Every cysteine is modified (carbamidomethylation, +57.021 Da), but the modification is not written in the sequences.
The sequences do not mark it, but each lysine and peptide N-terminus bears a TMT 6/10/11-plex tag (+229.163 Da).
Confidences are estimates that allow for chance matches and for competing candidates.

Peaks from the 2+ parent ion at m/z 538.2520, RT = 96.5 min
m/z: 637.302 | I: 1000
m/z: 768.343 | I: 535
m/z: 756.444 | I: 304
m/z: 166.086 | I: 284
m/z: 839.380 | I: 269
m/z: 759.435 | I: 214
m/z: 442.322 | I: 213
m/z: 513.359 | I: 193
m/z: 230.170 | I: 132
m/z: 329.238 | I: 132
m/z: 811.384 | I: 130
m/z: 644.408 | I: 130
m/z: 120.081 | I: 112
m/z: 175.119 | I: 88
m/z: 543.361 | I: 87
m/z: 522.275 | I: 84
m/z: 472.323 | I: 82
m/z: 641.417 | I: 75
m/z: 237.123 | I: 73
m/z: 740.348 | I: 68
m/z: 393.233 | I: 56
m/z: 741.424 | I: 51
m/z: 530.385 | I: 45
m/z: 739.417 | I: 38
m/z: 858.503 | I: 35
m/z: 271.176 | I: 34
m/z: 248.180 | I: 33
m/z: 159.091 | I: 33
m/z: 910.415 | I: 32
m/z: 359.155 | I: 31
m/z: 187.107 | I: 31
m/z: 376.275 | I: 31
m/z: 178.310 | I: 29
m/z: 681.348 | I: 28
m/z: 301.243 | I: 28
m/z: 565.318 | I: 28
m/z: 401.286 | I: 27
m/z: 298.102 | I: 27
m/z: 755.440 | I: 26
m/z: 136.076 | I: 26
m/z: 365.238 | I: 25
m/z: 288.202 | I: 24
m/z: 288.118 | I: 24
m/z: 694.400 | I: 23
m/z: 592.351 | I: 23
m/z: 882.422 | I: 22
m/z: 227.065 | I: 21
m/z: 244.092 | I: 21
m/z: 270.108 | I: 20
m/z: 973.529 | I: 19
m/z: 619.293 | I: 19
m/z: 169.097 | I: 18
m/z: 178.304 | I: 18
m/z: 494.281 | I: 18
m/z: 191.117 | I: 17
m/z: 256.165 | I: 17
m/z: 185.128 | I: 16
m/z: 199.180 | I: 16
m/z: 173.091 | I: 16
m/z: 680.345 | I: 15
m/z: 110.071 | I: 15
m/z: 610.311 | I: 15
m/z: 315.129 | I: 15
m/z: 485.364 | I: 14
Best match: YEDMAAF, probability 0.98
Mods: only the fixed ones
Theoretical neutral mass: 1074.4895 Da
Mass error: -0.0 ppm
Matched intensity: 54%
Bonds covered: 6 of 6
Organism: Mus musculus
Measured neutral mass: 1074.489 Da
Peptide ends: one end was not made by the enzyme
Assigned peaks:
* 166.086 = y_1
* 237.123 = y_2
* 393.233 = b_1
* 522.275 = b_2
* 637.302 = b_3
* 768.343 = b_4
* 839.380 = b_5
* 910.415 = b_6
* 619.293 = b_3-H2O
* 365.238 = a_1
* 494.281 = a_2
* 740.348 = a_4
* 811.384 = a_5
* 882.422 = a_6
* 120.081 = Imm-F
* 136.076 = Imm-Y
* 230.170 = intact tag

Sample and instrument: This sample is of Mus musculus origin. Sample details: material: jejunal tissue. Protease used: trypsin. Precursors were fragmented using HCD; instrument: Orbitrap Fusion Lumos.